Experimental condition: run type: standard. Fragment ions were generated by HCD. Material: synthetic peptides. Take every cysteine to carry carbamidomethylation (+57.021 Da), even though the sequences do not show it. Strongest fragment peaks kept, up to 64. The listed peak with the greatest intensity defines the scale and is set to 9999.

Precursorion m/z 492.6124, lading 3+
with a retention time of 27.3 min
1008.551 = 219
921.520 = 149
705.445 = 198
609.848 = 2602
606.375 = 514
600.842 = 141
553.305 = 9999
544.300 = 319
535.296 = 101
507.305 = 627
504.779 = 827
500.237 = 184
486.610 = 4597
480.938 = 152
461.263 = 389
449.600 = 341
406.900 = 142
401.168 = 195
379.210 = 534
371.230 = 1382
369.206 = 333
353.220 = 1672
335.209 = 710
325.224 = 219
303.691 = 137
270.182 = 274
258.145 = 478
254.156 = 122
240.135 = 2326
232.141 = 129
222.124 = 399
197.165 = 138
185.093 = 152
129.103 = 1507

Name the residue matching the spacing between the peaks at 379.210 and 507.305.
The separation is 128.095, consistent with lysine (K) at residue mass 128.095.

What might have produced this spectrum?
1. EKLPSSEVVKFGR (secure)

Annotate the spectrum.
185.09: int. PS, 232.14: y2, 240.14: b2-H2O, 254.16: y4++, 258.15: b2, 303.69: y5++, 369.21: y10+++, 371.23: b3, 379.21: y3, 401.17: int. PSSE, 406.90: y11+++, 449.60: y12+++, 461.26: y8++, 486.61: prec-H2O+++, 500.24: int. PSSEV, 504.78: y9++, 507.31: y4, 544.30: y10-H2O++, 553.31: y10++, 600.84: y11-H2O++, 606.38: y5, 609.85: y11++, 705.45: y6, 921.52: y8, 1008.55: y9